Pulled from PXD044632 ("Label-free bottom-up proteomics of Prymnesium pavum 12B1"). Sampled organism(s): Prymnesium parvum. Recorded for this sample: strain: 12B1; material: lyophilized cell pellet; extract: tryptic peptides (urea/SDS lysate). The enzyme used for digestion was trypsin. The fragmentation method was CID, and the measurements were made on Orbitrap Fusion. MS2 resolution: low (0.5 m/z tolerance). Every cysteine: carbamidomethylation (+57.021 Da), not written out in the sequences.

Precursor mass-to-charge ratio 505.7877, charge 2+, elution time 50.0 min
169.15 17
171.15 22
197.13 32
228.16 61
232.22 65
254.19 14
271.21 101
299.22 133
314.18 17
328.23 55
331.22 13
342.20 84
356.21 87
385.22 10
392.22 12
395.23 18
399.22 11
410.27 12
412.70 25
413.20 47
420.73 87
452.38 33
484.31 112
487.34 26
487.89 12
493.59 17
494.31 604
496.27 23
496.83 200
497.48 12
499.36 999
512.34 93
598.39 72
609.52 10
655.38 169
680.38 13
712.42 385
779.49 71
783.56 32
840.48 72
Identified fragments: 232.22 [y2], 331.22 [y3], 499.36 [y5], 598.39 [y6], 655.38 [y7], 712.42 [y8], 783.56 [y9], 840.48 [y10], 420.73 [y10^2], 171.15 [b2], 228.16 [b3], 299.22 [b4], 356.21 [b5], 413.20 [b6], 512.34 [b7], 680.38 [b9], 779.49 [b10], 395.23 [b6-18], 494.31 [b7-18], 271.21 [a4], 484.31 [a7], 496.83 [prec-18^2]
Candidate peptides:
1) GLGAGGVPAVGR, 0.99
Modifications: none; Elemental formula: C43H75N15O13; Monoisotopic mass: 1009.5669 Da; Share of listed intensity explained: 89%; Bonds covered: 8 of 11; Organism: Prymnesium parvum; Measured neutral mass: 1009.561 Da